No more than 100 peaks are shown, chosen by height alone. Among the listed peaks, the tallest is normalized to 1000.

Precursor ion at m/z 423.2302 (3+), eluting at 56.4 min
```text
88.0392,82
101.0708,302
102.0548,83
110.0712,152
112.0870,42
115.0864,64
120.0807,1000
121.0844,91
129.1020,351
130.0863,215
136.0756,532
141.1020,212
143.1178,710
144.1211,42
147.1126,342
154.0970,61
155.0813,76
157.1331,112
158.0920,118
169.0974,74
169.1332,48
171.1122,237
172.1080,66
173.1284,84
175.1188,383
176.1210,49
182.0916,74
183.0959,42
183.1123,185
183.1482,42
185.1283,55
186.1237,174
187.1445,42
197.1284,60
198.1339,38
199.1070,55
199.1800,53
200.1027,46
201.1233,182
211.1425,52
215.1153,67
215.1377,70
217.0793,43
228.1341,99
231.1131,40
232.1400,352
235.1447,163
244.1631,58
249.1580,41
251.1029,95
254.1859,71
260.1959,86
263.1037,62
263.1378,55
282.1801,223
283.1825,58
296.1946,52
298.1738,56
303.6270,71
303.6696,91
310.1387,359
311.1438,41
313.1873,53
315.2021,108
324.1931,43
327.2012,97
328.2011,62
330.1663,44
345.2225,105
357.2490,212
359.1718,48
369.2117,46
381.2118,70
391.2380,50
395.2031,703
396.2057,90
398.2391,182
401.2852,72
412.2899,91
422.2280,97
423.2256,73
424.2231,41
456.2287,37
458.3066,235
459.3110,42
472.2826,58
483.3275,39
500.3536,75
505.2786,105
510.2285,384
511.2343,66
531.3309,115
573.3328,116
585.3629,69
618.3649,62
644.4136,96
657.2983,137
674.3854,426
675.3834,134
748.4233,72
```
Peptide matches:
1. [Carbamidomethyl]-LKLAQFDYGR | 55%
2. LK[Carbamidomethyl]LAQFDYGR | 35%
The peaks do not settle the modification site.
Observed mass: 1266.669 Da
Assignments for the leading candidate:
m/z 88.0392: immonium D
m/z 101.0708: immonium Q
m/z 112.0870: immonium R-NH3
m/z 120.0807: immonium F
m/z 121.0844: immonium F isotope
m/z 136.0756: immonium Y
m/z 141.1020: b2-H2O(2+)
m/z 143.1178: a1
m/z 144.1211: a1 isotope
m/z 157.1331: int LA-CO
m/z 158.0920: y1-NH3
m/z 171.1122: b1
m/z 172.1080: int AQ-CO
m/z 175.1188: y1
m/z 176.1210: y1 isotope
m/z 185.1283: int LA
m/z 200.1027: int AQ
m/z 215.1153: y2-NH3
m/z 232.1400: y2
m/z 263.1037: int FD
m/z 282.1801: b2-NH3
m/z 283.1825: b2-NH3 isotope
m/z 313.1873: int LAQ
m/z 395.2031: y3
m/z 396.2057: y3 isotope
m/z 412.2899: b3
m/z 483.3275: b4
m/z 510.2285: y4
m/z 511.2343: y4 isotope
m/z 657.2983: y5

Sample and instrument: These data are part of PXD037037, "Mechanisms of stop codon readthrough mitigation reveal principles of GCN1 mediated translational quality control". Species in the dataset: Caenorhabditis elegans and Homo sapiens. Peptides were produced with trypsin as the protease. Note that the data were acquired on Q Exactive HF with HCD fragmentation.